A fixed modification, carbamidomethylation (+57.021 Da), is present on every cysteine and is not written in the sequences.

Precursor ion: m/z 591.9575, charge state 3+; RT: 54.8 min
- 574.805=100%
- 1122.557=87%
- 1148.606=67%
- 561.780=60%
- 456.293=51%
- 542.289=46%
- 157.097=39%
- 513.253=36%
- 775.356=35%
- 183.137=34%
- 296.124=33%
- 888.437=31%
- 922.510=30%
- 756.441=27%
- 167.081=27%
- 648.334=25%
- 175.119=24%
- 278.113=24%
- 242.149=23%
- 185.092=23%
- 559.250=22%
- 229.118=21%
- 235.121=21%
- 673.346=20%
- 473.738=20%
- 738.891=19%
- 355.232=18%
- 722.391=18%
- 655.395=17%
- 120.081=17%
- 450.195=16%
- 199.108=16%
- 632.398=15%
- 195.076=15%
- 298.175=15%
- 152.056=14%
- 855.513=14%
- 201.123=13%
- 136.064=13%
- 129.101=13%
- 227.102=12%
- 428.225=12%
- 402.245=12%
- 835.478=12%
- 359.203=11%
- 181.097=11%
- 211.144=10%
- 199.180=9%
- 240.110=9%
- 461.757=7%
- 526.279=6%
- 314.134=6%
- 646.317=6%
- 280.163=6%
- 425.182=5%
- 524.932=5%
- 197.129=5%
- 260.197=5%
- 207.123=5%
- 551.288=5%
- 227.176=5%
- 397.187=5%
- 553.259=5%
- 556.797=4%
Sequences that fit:
  LS[Phospho]PTFPESIEHPLAR | 75%
  LSPT[Phospho]FPESIEHPLAR | 20%
Species: Homo sapiens
Precursor neutral mass: 1772.851 Da
Assignments (top candidate): 574.805: y10++, 1148.606: y10+, 456.293: y4+, 296.124: internal-PES-H2O, 922.510: y8+, 648.334: y11++, 175.119: y1+, 722.391: y6+, 120.081: Imm-F, 835.478: y7+, 461.757: y8++, 526.279: y9++, 314.134: internal-PES, 280.163: b3-H3PO4+

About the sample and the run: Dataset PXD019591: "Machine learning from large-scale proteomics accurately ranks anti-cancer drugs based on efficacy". Taxonomy: Homo sapiens. Sample conditions: material: cancer cell line. Peptides were produced with trypsin as the protease. Tandem mass spectra were obtained on Q Exactive Plus.